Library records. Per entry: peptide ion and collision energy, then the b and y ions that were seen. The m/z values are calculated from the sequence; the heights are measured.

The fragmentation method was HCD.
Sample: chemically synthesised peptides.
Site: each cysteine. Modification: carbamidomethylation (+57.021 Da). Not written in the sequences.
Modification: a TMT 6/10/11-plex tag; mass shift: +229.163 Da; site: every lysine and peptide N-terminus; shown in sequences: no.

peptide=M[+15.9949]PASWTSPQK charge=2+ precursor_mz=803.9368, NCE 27
376.28 18 y1
377.21 100 b1
601.39 45 y3
615.84 18 y9^2
688.42 27 y4
789.47 27 y5
1006.49 9 b7
1062.58 9 y7
1230.67 55 y9

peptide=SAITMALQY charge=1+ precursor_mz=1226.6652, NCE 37
317.20 30 b1
388.24 81 b2
501.32 77 b3
602.37 100 b4
733.41 81 b5
804.45 71 b6
917.53 14 b7
1045.59 6 b8

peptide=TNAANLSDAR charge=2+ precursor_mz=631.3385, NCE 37
175.12 18 y1
246.16 100 y2
331.22 7 b1
361.18 2 y3
445.26 6 b2
448.22 2 y4
516.30 11 b3
561.30 1 y5
587.34 12 b4
675.34 2 y6
701.38 22 b5
746.38 4 y7
814.46 8 b6
817.42 3 y8
901.49 4 b7
931.46 9 y9
1016.52 43 b8